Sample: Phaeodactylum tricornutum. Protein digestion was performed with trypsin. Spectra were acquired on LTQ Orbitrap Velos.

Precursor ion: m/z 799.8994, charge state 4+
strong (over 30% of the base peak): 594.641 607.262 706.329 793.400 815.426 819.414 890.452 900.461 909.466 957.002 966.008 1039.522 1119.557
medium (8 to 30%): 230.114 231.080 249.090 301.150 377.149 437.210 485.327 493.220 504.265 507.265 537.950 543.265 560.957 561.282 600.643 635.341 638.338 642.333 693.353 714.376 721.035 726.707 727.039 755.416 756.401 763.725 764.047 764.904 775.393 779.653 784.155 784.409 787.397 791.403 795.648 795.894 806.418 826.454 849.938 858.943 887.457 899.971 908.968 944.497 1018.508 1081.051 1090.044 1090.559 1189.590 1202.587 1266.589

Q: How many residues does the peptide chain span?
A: It contains 25 residues.

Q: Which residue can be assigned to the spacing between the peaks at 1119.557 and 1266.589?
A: That is a gap of 147.032, so it matches methionine (M) with oxidation (residue mass 147.035).

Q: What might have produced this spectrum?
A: (+304.21)-SDSK(+304.21)AGDGTTTSTIM(+15.99)TQALVNNGM(+15.99)R
Estimated confidence: very high
Other contenders: none

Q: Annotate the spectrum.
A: 230.114 (int(TQ)), 231.080 (int(M(+15.99)T-H2O)), 249.090 (int(M(+15.99)T)), 301.150 (int(TQA)), 377.149 (int(M(+15.99)TQ)), 437.210 (y8-NH3++), 493.220 (y4), 507.265 (b2), 543.265 (y5-CH4SO), 607.262 (y5), 635.341 (b7++), 642.333 (y6-CH4SO), 706.329 (y6), 714.376 (b9++), 755.416 (y7-CH4SO), 756.401 (b10-NH3++), 764.904 (b10++), 795.648 (precursor-NH3++++), 795.894 (precursor-NH3++++ iso1), 806.418 (b11-H2O++), 815.426 (b11++), 819.414 (y7), 826.454 (y8-CH4SO), 849.938 (b12-H2O++), 858.943 (b12++), 890.452 (y8), 900.461 (b13-H2O++), 909.466 (b13++), 957.002 (b14-H2O++), 966.008 (b14++), 1018.508 (y9), 1039.522 (b15++), 1081.051 (b16-H2O++), 1090.044 (b16++), 1119.557 (y10), 1189.590 (b18++), 1202.587 (y11-CH4SO), 1266.589 (y11)